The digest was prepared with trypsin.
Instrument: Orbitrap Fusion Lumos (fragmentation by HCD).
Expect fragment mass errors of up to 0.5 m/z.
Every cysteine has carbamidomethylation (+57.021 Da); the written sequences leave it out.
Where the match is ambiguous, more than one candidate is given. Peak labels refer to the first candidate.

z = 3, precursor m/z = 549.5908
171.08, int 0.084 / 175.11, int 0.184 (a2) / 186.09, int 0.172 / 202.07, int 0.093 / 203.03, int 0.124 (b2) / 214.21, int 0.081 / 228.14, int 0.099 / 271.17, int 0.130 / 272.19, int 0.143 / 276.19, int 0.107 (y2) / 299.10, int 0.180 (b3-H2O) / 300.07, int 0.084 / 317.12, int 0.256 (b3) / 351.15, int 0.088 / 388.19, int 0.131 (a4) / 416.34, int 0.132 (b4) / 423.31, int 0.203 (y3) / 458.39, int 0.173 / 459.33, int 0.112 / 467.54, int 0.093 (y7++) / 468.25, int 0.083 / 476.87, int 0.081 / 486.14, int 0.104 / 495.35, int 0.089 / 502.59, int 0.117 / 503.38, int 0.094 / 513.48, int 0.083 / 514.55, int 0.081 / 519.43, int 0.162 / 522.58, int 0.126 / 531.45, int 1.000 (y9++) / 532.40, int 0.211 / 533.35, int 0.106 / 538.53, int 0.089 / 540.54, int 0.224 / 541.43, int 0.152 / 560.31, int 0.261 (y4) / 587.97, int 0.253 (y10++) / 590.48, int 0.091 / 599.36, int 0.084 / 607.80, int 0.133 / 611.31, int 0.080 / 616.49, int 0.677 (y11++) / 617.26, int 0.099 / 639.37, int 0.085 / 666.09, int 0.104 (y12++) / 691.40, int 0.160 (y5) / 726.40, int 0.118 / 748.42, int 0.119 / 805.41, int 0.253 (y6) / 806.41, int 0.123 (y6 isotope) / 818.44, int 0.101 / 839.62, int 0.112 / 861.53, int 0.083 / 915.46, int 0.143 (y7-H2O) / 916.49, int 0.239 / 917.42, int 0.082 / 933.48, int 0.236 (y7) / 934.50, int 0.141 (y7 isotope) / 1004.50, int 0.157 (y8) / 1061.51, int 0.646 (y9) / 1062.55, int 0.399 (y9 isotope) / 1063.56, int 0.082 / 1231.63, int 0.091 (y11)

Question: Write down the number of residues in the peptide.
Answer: Length: 15 residues.

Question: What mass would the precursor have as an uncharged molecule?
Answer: Take the m/z, subtract 1.00728, multiply what remains by 3, and you get 1645.751 Da.

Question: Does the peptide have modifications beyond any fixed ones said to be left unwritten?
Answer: No modifications to list.

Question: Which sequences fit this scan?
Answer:
#1 DSNVGIGAQNMHFEK (prob. 99%)

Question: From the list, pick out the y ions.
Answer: y2, y3, y4, y5, y6, y7, y8, y9, y10, y11 and y12.

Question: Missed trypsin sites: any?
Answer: No missed sites.